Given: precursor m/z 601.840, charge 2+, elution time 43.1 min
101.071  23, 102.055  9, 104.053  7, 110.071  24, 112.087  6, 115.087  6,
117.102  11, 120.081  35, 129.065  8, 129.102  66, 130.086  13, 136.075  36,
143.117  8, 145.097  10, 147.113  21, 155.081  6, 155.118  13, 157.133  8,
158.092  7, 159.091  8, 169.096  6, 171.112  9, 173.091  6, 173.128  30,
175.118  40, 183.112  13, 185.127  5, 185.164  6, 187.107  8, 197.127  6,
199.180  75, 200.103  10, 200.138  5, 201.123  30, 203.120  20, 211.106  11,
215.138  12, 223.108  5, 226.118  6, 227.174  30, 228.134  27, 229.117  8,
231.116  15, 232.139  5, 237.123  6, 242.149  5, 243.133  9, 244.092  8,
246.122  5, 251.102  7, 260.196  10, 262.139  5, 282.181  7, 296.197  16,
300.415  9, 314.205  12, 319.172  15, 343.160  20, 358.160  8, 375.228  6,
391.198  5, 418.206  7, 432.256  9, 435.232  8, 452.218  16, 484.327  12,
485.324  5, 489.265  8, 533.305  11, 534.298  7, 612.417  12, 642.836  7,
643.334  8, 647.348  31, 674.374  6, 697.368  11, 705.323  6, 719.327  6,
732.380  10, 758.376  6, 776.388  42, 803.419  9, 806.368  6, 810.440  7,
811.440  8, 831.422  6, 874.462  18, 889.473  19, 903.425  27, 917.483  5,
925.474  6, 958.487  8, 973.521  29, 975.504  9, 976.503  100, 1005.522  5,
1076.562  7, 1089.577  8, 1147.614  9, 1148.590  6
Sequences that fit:
1. LLSLENTISGR: 0.99
Calculated monoisotopic mass: 1201.6667 Da | Explained intensity: 32% | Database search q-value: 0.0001 | Neutral mass: 1201.665 Da
Identified fragments: 175.118: y1 | 232.139: y2 | 319.172: y3 | 432.256: y4 | 533.305: y5 | 647.348: y6 | 776.388: y7 | 889.473: y8 | 976.503: y9 | 1089.577: y10 | 227.174: b2 | 314.205: b3 | 158.092: y1-17 | 758.376: y7-18 | 958.487: y9-18 | 296.197: b3-18 | 199.180: a2 | 102.055: imm(E) | 112.087: imm(R-17)

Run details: Proteolytic enzyme: trypsin. Spectra from Q Exactive HF.